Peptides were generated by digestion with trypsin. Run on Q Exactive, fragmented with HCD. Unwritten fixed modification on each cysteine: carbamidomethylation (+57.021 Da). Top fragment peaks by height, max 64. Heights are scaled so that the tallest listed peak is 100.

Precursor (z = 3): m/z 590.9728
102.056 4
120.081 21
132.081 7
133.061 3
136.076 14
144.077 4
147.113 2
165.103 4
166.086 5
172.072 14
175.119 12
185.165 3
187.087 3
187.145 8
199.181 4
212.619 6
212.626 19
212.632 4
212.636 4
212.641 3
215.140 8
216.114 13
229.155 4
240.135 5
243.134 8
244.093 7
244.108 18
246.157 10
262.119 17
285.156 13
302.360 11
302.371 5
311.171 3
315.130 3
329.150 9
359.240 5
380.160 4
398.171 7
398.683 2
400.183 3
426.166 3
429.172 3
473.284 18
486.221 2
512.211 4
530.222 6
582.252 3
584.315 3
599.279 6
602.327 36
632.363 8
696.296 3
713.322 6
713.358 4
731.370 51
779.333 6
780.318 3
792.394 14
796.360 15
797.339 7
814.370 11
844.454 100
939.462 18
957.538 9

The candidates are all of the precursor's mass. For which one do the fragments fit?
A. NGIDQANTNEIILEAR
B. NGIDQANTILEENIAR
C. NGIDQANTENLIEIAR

The answer is B. Matched b and y ion counts: 9 for A, 14 for B and 10 for C.

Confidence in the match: almost certain
Interpreted peaks:
175.119 → y1+ +R
246.157 → y2+ +A
359.240 → y3+ +I
473.284 → y4+ +N
602.327 → y5+ +E
731.370 → y6+ +E
844.454 → y7+ +L
957.538 → y8+ +I
172.072 → b2+ +NG
285.156 → b3+ +I
400.183 → b4+ +D
599.279 → b6+ +QA
713.322 → b7+ +N
814.370 → b8+ +T
584.315 → y5-H2O+
713.358 → y6-H2O+
582.252 → b6-NH3+
696.296 → b7-NH3+
796.360 → b8-H2O+
797.339 → b8-NH3+
144.077 → a2+
187.145 → internal-TI-CO
215.140 → internal-TI
243.134 → internal-LE
244.093 → internal-DQ
315.130 → internal-DQA
429.172 → internal-DQAN
486.221 → internal-LEEN
102.056 → imm(E)